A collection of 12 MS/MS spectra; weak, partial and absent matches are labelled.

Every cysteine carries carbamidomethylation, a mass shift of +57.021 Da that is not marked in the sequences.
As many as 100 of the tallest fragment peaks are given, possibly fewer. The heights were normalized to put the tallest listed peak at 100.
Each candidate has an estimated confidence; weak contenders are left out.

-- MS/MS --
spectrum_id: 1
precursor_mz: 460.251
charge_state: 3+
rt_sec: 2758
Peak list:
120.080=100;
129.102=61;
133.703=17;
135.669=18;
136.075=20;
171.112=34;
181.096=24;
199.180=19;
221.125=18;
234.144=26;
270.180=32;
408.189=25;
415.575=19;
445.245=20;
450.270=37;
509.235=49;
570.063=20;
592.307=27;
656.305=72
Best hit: LGVPTVGVFTNM[+15.9949]K (90%)
Annotated peaks:
- 120.080: immonium F
- 129.102: y1-H2O
- 171.112: b2
- 270.180: b3
- 408.189: y3
- 450.270: b5-H2O
- 509.235: y4
- 592.307: y5-CH4SO
- 656.305: y5

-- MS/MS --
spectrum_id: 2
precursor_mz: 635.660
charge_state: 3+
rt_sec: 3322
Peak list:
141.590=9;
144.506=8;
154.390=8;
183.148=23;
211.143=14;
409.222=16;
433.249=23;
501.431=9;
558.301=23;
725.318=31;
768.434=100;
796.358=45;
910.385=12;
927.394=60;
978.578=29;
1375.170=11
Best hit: KGWSVPLPIMANSDFSR (90%)
Annotated peaks:
- 183.148: internal-PL-CO
- 211.143: internal-PL
- 409.222: y3
- 433.249: b8++
- 558.301: b5
- 725.318: y6
- 768.434: b7
- 796.358: y7
- 927.394: y8
- 978.578: b9

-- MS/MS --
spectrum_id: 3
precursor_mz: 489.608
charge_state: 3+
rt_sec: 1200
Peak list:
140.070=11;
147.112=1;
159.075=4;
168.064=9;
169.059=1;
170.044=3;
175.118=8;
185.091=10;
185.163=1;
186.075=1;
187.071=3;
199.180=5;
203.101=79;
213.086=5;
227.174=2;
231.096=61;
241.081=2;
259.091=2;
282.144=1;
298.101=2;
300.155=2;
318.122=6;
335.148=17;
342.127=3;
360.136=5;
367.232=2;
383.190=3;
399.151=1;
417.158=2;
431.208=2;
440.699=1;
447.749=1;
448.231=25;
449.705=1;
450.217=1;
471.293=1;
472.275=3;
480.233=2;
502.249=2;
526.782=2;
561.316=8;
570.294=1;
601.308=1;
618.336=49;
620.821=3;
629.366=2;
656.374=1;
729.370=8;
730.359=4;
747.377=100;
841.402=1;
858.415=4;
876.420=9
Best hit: LLTSASHQQVLNR (90%)
Annotated peaks:
- 175.118: y1
- 199.180: a2
- 227.174: b2
- 447.749: y7++
- 526.782: y9++
- 570.294: y10++
- 620.821: y11++
- 629.366: y5

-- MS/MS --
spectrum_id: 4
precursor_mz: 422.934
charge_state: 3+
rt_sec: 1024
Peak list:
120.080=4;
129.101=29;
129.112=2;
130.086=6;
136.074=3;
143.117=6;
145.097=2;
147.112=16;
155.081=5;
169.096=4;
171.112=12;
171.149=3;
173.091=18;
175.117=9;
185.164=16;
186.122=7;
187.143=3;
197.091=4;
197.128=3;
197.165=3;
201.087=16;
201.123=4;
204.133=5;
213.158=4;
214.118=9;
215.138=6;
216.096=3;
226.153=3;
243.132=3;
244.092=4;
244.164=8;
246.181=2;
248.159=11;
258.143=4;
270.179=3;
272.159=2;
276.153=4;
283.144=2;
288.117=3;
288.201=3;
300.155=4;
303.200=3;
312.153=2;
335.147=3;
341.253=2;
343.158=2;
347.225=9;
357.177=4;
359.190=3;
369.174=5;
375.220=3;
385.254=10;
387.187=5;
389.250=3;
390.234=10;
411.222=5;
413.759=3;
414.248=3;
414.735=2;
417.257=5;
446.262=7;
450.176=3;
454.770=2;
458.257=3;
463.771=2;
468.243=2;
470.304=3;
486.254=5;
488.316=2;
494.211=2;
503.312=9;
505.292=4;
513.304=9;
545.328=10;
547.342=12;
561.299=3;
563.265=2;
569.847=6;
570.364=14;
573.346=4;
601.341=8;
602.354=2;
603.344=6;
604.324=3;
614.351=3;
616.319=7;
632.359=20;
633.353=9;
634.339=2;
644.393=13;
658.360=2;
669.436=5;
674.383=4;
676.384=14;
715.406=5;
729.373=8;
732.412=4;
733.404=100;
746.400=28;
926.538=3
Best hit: KLVEQVGKPIR (90%)
Annotated peaks:
- 129.112: immonium R
- 175.117: y1
- 288.201: y2
- 341.253: b3
- 385.254: y3
- 417.257: parent-NH3+++
- 454.770: y8-H2O++
- 463.771: y8++
- 513.304: y9++
- 569.847: y10++
- 570.364: y5
- 669.436: y6
- 926.538: y8

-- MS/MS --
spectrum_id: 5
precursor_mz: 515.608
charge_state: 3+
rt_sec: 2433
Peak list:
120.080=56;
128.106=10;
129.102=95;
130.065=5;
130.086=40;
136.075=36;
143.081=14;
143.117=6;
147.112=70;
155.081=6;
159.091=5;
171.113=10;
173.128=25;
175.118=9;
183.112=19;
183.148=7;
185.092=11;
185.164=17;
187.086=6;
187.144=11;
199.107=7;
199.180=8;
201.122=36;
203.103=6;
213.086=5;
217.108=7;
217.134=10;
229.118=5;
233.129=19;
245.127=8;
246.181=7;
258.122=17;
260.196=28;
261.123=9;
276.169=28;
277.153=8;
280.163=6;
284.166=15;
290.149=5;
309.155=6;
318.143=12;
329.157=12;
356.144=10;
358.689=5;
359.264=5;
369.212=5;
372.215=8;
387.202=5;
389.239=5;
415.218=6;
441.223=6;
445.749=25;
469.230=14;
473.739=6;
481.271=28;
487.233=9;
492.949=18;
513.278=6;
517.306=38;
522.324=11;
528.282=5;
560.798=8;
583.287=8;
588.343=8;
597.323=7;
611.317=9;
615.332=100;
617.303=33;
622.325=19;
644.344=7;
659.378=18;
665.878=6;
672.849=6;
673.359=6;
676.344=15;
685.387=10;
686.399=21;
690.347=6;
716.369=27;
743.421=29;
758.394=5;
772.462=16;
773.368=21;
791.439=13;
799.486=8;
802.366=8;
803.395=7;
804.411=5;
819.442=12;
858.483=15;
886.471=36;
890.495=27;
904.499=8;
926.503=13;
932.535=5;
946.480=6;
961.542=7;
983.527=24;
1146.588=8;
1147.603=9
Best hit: VTTPYGPIVGFEHK (99%)
Annotated peaks:
- 120.080: immonium F
- 129.102: y1-H2O
- 130.086: y1-NH3
- 136.075: immonium Y
- 147.112: y1
- 173.128: a2
- 183.112: b2-H2O
- 201.122: b2
- 284.166: y2
- 309.155: y5++
- 318.143: internal-PYG
- 358.689: y6++
- 415.218: y11+++
- 528.282: internal-PYGPI
- 617.303: y5
- 622.325: y11++
- 672.849: y12++
- 926.503: y8
- 983.527: y9
- 1146.588: y10

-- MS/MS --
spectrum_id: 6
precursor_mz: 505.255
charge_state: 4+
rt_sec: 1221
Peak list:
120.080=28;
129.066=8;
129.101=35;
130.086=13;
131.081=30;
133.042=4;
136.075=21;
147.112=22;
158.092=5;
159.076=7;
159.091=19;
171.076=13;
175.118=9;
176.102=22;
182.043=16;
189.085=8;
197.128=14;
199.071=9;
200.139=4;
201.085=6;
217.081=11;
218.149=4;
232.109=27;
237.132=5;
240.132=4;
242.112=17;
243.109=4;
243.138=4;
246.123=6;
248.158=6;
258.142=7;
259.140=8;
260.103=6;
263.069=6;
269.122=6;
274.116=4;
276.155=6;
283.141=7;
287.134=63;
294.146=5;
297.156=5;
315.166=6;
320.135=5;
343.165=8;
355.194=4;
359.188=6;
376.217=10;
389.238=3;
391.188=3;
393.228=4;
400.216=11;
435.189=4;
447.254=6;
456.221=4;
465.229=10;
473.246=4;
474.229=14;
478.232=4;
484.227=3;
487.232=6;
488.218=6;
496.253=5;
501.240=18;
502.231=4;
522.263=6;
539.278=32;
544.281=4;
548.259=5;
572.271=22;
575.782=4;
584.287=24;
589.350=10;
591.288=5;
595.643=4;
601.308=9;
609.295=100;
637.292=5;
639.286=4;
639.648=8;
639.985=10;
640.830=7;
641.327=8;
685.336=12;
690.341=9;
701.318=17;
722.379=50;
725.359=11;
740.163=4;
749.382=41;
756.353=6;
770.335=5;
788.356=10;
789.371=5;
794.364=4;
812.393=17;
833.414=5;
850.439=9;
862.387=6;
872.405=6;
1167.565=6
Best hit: TDEGVHVLPGQTVHEGNTK (99%)
Annotated peaks:
- 129.101: y1-H2O
- 130.086: y1-NH3
- 147.112: y1
- 189.085: a2
- 199.071: b2-H2O
- 217.081: b2
- 248.158: y2
- 269.122: internal-GQT-H2O
- 283.141: internal-PGQ
- 287.134: internal-GQT
- 320.135: b6++
- 343.165: y6++
- 539.278: y15+++
- 548.259: y5
- 575.782: y11-NH3++
- 584.287: y11++
- 601.308: y17+++
- 609.295: b12-NH3++
- 639.648: y18+++
- 639.985: y18+++ iso1
- 640.830: y12++
- 641.327: y12++ iso1
- 833.414: b8-H2O
- 1167.565: y11

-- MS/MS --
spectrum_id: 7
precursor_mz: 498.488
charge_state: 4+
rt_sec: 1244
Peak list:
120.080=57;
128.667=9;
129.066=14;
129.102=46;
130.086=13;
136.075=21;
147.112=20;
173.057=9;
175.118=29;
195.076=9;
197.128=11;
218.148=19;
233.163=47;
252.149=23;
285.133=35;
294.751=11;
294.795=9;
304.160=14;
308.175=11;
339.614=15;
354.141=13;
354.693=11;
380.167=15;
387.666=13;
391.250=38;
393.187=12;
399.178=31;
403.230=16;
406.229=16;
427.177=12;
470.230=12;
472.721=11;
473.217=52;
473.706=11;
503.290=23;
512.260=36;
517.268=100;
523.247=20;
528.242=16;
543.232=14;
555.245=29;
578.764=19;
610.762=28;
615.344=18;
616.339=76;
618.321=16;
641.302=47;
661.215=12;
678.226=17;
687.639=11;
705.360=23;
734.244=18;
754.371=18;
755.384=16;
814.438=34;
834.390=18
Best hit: FHNLELQM[+15.9949]QESDAREK (99%)
Annotated peaks:
- 120.080: immonium F
- 129.102: y1-H2O
- 130.086: y1-NH3
- 147.112: y1
- 252.149: y4++
- 285.133: b2
- 399.178: b3
- 472.721: y8-H2O++
- 473.217: y8-NH3++
- 503.290: y4
- 512.260: b4
- 523.247: y9-CH4SO++
- 555.245: y9++
- 610.762: y10-NH3++
- 618.321: y5
- 641.302: b5
- 705.360: y6
- 834.390: y7

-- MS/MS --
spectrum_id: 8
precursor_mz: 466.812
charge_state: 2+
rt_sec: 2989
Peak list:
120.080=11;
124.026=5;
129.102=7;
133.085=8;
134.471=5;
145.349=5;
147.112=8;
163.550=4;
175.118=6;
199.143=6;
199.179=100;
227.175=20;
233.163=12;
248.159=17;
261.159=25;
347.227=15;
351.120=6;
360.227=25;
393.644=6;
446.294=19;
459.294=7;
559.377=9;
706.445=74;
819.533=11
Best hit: LIFIVVTK (99%)
Annotated peaks:
- 120.080: immonium F
- 129.102: y1-H2O
- 147.112: y1
- 199.143: internal-VV
- 199.179: a2
- 227.175: b2
- 233.163: internal-IF-CO
- 248.159: y2
- 261.159: internal-IF
- 347.227: y3
- 360.227: internal-FIV
- 446.294: y4
- 459.294: internal-FIVV
- 559.377: y5
- 706.445: y6
- 819.533: y7

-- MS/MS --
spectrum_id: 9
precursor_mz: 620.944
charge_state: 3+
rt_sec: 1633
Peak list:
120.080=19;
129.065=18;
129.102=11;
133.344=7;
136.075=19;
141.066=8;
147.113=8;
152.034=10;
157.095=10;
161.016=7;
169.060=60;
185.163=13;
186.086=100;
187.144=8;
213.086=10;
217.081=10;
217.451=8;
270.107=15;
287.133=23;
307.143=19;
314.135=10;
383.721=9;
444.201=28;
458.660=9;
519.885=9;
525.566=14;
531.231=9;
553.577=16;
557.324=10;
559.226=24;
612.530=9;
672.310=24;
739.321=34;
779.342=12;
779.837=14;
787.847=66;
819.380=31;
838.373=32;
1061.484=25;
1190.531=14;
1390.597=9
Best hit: GQTPSEAENQFLDHCK (99%)
Annotated peaks:
- 120.080: immonium F
- 129.102: y1-H2O
- 147.113: y1
- 169.060: b2-NH3
- 186.086: b2
- 217.081: internal-SE
- 270.107: b3-NH3
- 287.133: b3
- 307.143: y2
- 314.135: internal-PSE
- 444.201: y3
- 525.566: y13+++
- 559.226: y4
- 672.310: y5
- 739.321: y12++
- 779.342: y13-NH3++
- 779.837: y13-NH3++ iso1
- 787.847: y13++
- 819.380: y6
- 838.373: y14++
- 1061.484: y8
- 1190.531: y9
- 1390.597: y11

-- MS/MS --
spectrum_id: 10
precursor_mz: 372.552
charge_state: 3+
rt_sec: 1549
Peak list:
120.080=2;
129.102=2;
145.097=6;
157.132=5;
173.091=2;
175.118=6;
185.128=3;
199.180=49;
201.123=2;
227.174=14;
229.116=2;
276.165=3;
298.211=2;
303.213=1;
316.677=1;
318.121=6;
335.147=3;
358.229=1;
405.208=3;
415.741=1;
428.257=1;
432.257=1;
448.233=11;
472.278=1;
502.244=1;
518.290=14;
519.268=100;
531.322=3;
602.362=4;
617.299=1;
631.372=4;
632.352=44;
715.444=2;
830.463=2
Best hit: TALDIAVEKR (90%)
Annotated peaks:
- 145.097: a2
- 173.091: b2
- 175.118: y1
- 303.213: y2
- 358.229: y6++
- 415.741: y7++
- 432.257: y3
- 472.278: y8++
- 531.322: y4
- 602.362: y5
- 715.444: y6
- 830.463: y7

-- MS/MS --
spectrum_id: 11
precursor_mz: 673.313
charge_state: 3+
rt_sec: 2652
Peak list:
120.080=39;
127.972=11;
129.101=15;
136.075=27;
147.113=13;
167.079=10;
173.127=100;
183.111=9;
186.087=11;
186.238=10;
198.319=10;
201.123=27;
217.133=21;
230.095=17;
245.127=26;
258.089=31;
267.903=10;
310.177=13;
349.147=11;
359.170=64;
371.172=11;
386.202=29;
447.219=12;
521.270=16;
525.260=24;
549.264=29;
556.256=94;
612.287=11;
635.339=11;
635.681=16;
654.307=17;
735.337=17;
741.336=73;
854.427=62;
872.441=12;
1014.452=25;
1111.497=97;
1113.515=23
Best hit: SLQGYPFNPCLSETNYK (99%)
Annotated peaks:
- 120.080: immonium F
- 129.101: y1-H2O
- 136.075: immonium Y
- 147.113: y1
- 173.127: a2
- 183.111: b2-H2O
- 186.087: internal-QG
- 201.123: b2
- 217.133: internal-PF-CO
- 230.095: internal-PC-CO
- 245.127: internal-PF
- 258.089: internal-PC
- 310.177: y2
- 349.147: internal-QGY
- 359.170: internal-PFN
- 371.172: y6++
- 386.202: b4
- 521.270: a5
- 525.260: y4
- 549.264: b5
- 556.256: y9++
- 654.307: y5
- 735.337: y12++
- 741.336: y6
- 854.427: y7
- 1014.452: y8
- 1111.497: y9

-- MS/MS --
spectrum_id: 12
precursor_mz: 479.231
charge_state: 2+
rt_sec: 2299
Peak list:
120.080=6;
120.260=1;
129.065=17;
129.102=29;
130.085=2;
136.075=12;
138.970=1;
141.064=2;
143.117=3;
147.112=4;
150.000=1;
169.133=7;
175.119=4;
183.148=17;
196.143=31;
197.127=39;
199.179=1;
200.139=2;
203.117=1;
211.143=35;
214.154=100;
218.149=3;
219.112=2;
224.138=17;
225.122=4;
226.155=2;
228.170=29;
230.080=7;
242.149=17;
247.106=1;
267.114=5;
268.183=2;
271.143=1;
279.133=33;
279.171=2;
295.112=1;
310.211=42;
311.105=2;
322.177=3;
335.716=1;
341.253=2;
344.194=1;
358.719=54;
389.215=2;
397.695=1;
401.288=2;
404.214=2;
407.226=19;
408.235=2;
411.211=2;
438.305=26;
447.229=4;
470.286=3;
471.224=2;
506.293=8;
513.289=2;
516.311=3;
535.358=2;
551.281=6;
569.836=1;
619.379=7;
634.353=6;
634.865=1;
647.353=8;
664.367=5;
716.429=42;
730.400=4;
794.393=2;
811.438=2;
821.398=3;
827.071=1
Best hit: YM[+15.9949]MDLLR (80%); YMM[+15.9949]DLLR (10%)
The site of the modification is ambiguous.
Annotated peaks (first sequence):
- 136.075: immonium Y
- 175.119: y1
- 247.106: b2-CH4SO
- 311.105: b2
- 397.695: y6++
- 401.288: y3
- 447.229: parent-CH4SO++
- 516.311: y4
- 647.353: y5
- 794.393: y6

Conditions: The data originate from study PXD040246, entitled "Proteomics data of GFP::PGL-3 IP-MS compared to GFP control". The sample was taken from Caenorhabditis elegans. Immunoprecipitation-mass spectrometry was used to identify protein components of PGL granules in heat-stressed Caenorhabditis elegans embryos. GFP::PGL-3 was pulled down with GFP-Trap beads from extracts of embryos grown at 26 °C and compared with a GFP-only control pull-down. The sample: material: embryos; treatment: heat stress (26 °C); extract: GFP-Trap immunoprecipitation. For digestion, trypsin was used. Measured on Orbitrap Exploris 480 (HCD).